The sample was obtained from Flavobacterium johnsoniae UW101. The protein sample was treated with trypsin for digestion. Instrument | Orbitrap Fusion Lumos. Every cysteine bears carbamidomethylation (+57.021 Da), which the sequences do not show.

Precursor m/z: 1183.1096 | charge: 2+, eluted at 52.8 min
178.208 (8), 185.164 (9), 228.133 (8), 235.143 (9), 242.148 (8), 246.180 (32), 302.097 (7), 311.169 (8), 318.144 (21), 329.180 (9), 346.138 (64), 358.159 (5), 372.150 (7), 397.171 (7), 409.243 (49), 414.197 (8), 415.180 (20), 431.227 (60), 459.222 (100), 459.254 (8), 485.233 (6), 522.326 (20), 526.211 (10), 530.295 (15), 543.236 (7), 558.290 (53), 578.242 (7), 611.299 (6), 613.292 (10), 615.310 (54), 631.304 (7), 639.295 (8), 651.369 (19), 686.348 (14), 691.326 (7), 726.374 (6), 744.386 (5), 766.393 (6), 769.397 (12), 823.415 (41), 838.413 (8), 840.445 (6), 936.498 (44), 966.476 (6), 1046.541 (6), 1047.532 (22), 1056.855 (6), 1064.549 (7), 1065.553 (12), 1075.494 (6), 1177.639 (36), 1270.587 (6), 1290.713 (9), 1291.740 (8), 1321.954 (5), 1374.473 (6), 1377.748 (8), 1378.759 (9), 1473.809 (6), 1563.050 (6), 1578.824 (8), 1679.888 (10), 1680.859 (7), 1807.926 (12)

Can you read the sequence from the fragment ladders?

A precursor at m/z 1183.1096 with charge 2+ means a neutral mass of 2364.205 Da.

y ions in order from the C-terminus, measured from water plus a proton (19.018):
y2 246.180: +227.162 = tentatively K + V, order unknown
y3 409.243: +163.063 = Y
y4 522.326: +113.083 = L/I
y5 651.369: +129.043 = E
y6 766.393: +115.024 = D
y7 823.415: +57.022 = G
y8 936.498: +113.083 = L/I
y9 1064.549: +128.051 = Q
y10 1177.639: +113.090 = L/I
y11 1290.713: +113.074 = L/I
y12 1377.748: +87.035 = S
y14 1578.824: +201.076 = tentatively N + S, order unknown
y15 1679.888: +101.064 = T
Delta mass, final y ion to intact peptide (MH+): 685.32 = an open gap

Here is the b series, read from the N-terminus and starting from a proton (1.007):
b? 346.138: +345.131 = an open gap
b? 459.222: +113.084 = L/I
b? 558.290: +99.068 = V
b? 615.310: +57.020 = G
b? 686.348: +71.038 = A
b? 1075.494: +389.146 = an open gap

These steps get as far as [345.131]LVGAT[201.076]SLLQLGDELY[227.162], leaving the gaps open. L is written for L/I.

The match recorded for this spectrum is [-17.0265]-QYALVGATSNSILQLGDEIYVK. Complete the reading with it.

[-17.0265]-QYA accounts for the 345.131 gap (calc. 345.132).
SN accounts for the 201.076 gap (calc. 201.075).
VK accounts for the 227.162 gap (calc. 227.163).
Peptide mass: 2364.221 Da (calculated).

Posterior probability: 99%
Interpreted peaks: 228.133 (internal-VGA) | 242.148 (internal-LQ) | 246.180 (y2) | 302.097 (internal-GDE) | 318.144 (a3) | 329.180 (internal-VGAT) | 346.138 (b3) | 358.159 (internal-DEI) | 409.243 (y3) | 414.197 (internal-QLGD) | 415.180 (internal-LGDE) | 431.227 (a4) | 459.222 (b4) | 522.326 (y4) | 530.295 (a5) | 558.290 (b5) | 615.310 (b6) | 651.369 (y5) | 686.348 (b7) | 766.393 (y6) | 823.415 (y7) | 840.445 (y15^2) | 936.498 (y8) | 1046.541 (y9-18) | 1047.532 (y9-17) | 1064.549 (y9) | 1075.494 (b11) | 1177.639 (y10) | 1290.713 (y11) | 1377.748 (y12) | 1378.759 (y12+i) | 1578.824 (y14) | 1679.888 (y15) | 1807.926 (y17)